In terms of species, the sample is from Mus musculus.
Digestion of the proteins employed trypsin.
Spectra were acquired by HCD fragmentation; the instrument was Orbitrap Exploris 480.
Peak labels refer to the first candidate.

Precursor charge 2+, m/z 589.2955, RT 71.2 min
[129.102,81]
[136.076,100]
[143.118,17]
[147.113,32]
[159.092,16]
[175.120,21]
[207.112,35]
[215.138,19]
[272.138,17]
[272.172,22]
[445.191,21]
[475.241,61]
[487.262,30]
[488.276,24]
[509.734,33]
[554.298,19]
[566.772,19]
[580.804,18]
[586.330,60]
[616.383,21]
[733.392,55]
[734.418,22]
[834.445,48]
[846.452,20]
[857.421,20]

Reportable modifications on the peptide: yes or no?
No reportable modification.

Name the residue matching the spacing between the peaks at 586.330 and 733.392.
The spacing of 147.062 matches phenylalanine (F), whose residue mass is 147.068.

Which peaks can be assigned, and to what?
175.12 = y_1 +R | 272.17 = y_2 +P | 487.26 = y_5 +SGA | 586.33 = y_6 +V | 733.39 = y_7 +F | 834.45 = y_8 +T | 445.19 = b_4

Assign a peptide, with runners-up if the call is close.
DDITFVSGAPR, confident

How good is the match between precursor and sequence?
The theoretical value, m/z 589.2960, yields a relative error of -0.9 ppm.

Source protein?
Integrin alpha-6 (Itga6, Q61739), residues 272 to 282.

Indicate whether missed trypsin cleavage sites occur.
Zero missed sites.

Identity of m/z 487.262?
The peak at m/z 487.262 belongs to y_5, i.e. the last 5 residues (SGAPR), charge 1+.